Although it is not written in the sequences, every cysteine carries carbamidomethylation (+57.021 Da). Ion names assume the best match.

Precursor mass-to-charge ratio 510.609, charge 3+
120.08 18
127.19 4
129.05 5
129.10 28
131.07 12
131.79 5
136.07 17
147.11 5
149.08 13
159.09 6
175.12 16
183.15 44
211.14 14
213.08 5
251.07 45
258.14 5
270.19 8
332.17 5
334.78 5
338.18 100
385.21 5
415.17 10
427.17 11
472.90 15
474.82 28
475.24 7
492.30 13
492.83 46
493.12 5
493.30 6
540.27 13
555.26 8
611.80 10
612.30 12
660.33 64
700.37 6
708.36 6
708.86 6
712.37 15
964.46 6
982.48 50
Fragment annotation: 175.12 -> y1, 338.18 -> y2, 555.26 -> y9²⁺, 611.80 -> y10²⁺, 660.33 -> y11²⁺, 708.86 -> y12²⁺, 472.90 -> y12³⁺, 211.14 -> b2, 183.15 -> a2, 136.07 -> immonium Y, 612.30 -> y10²⁺ iso1
Best hit: LPPIQSGDRIDYR (0.90)
Modified residues: none; Molecular formula: C67H108N20O21; Theoretical neutral mass: 1528.7998 Da; Cleavages seen: 6 of 12; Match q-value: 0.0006; Species: Arabidopsis thaliana; Observed mass: 1528.805 Da

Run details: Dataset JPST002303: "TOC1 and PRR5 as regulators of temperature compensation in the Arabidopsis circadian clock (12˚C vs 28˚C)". In terms of species, the sample is from Arabidopsis thaliana. Digestion: trypsin. Instrument: Orbitrap Exploris 480, HCD.